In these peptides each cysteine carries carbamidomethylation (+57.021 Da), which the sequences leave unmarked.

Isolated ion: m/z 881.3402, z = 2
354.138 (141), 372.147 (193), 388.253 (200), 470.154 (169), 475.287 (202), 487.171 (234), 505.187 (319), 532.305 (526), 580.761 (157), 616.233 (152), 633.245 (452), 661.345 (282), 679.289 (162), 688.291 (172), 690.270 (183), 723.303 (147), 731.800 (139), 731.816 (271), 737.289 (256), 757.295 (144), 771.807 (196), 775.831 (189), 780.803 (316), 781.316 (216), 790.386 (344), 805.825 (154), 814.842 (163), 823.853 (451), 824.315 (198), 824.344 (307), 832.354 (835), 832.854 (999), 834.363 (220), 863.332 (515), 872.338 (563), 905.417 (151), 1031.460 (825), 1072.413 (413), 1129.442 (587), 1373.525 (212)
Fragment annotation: b4-H2O at 372.147, y3 at 388.253, y4 at 475.287, b5-H2O at 487.171, b5 at 505.187, y5 at 532.305, b6 at 633.245, y6 at 661.345, y13-H3PO4 2+ at 688.291, b7 at 690.270, y14-H3PO4 2+ at 731.816, y13 2+ at 737.289, y14-H2O 2+ at 771.807, y14 2+ at 780.803, y7 at 790.386, y15 2+ at 824.315, p-H3PO4 2+ at 832.354, p-H3PO4 2+ isotope at 832.854, p-H2O 2+ at 872.338, y8 at 905.417, y10-H3PO4 at 1031.460, y9 at 1072.413, y10 at 1129.442
Peptide: NSSTDQGS(+79.97)DEEGSLQK
Reliability: confident
Competing matches: none
Modifications: phosphorylation on S8 | Cleavages seen: 12 of 15 | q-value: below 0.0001 | Protein match: General transcription factor 3C polypeptide 1 (GTF3C1, Q12789) | Residues: 1061-1076 | Organism: Homo sapiens

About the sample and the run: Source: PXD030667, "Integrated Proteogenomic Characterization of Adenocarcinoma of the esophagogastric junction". In terms of species, the sample is from Homo sapiens. The enzyme used for digestion was trypsin. Acquired on autoflex.